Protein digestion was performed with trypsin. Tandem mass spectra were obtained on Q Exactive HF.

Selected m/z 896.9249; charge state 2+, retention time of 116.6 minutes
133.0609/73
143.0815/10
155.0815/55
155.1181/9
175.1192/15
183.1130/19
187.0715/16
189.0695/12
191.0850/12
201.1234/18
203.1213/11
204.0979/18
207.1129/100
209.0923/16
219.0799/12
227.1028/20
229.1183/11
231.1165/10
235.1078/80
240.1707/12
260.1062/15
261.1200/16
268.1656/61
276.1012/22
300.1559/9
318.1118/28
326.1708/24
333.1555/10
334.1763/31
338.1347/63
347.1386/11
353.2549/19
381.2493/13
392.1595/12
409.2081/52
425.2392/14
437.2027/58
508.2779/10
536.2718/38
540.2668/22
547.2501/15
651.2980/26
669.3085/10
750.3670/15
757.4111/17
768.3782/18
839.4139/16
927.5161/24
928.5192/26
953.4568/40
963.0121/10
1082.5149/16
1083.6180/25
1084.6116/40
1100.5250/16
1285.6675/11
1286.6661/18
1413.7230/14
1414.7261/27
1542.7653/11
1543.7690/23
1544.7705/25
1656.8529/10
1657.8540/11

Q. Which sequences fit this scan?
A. EPEVVDVANFLTSMGAN
Probability correct: 99%

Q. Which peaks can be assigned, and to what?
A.
mz,ion
133.0609,y1
338.1347,b3-H2O
437.2027,b4-H2O
953.4568,b9
536.2718,b5-H2O
651.2980,b6-H2O
326.1708,PEV internal
276.1012,SMG internal
540.2668,PEVVD internal
227.1028,b2
204.0979,y2
768.3782,b7
187.0715,y2-NH3
839.4139,b8
261.1200,y3
1100.5250,b10
209.0923,b2-H2O
1082.5149,b10-H2O
750.3670,b7-H2O
260.1062,MGA internal
425.2392,PEVV internal
392.1595,y4
347.1386,SMGA internal
669.3085,b6
333.1555,ANF internal

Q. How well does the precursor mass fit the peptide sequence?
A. That is an error of +0.2 ppm, since the calculated m/z is 896.9247.

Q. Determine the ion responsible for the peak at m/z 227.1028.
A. m/z 227.1028: b2, the first 2 residues (EP), charge 1+.

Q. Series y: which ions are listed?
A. y1, y2, y3 and y4.